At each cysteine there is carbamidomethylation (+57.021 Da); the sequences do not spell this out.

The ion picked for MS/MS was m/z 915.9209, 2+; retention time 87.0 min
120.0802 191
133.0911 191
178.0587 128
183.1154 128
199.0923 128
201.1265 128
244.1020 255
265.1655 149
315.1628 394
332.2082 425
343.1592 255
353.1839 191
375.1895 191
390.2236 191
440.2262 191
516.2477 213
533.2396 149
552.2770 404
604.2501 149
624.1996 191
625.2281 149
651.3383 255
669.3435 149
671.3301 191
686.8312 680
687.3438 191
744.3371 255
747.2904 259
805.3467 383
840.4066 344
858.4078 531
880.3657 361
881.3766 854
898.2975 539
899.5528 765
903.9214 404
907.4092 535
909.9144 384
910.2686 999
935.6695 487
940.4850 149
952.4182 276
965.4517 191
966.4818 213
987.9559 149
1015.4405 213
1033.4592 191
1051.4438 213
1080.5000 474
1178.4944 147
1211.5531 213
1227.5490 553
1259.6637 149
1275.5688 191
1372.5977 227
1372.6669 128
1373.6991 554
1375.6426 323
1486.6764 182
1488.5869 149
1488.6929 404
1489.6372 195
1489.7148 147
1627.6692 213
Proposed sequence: DAGVNFFDNAEVYANGK
Conf.: 0.99
Monoisotopic mass: 1829.8220 Da | Mass error: +2.8 ppm | Share of listed intensity explained: 23% | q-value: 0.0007 | Precursor neutral mass: 1829.827 Da
Assignments: 120.0802 is F immonium | 315.1628 is a4 | 343.1592 is b4 | 552.2770 is y5 | 651.3383 is y6 | 858.4078 is y16 2+ | 907.4092 is prec-NH3 2+ | 965.4517 is y9 | 1051.4438 is b10 | 1080.5000 is y10 | 1227.5490 is y11 | 1488.6929 is y13

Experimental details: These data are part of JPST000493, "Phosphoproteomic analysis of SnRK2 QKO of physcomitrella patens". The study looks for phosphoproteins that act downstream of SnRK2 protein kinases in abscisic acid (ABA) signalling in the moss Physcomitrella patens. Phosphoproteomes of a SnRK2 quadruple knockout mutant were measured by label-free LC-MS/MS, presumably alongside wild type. The sample: organism: Physcomitrella patens. Enzymatic digestion was performed using trypsin. Tandem mass spectra were obtained on TripleTOF 5600.